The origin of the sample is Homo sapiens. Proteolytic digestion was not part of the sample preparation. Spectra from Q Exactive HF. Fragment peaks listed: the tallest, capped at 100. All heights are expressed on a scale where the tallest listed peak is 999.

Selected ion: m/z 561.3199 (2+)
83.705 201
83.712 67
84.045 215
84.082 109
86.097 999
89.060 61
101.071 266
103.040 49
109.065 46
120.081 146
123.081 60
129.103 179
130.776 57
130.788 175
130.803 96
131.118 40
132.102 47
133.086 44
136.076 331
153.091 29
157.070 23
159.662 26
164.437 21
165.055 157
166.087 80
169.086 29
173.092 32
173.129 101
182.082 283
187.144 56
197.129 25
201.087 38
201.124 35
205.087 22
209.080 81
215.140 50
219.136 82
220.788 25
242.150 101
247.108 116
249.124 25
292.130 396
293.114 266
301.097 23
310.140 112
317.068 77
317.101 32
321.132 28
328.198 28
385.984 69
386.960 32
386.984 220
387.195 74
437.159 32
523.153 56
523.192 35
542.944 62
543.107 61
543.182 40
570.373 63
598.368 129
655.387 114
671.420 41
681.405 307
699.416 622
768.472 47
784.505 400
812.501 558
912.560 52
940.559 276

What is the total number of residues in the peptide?
Its length is 9 residues.

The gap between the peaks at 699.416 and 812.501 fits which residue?
The match is leucine or isoleucine (L/I): gap 113.085, residue mass 113.084.

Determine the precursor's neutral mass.
The expression (m/z − 1.00728) × 2 evaluates to 1120.625 Da.

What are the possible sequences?
- TVRQLTIQY, 0.98

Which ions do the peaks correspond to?
  84.045 imm Q-NH3
  86.097 imm L/I
  101.071 imm Q
  136.076 imm Y
  173.129 a2
  182.082 y1
  187.144 int LT-CO
  197.129 int LT-H2O
  201.124 b2
  215.140 int LT
  242.150 int QL
  292.130 y2-H2O
  293.114 y2-NH3
  310.140 y2
  570.373 a5
  598.368 b5
  671.420 a6
  681.405 b6-H2O
  699.416 b6
  784.505 a7
  812.501 b7
  912.560 a8
  940.559 b8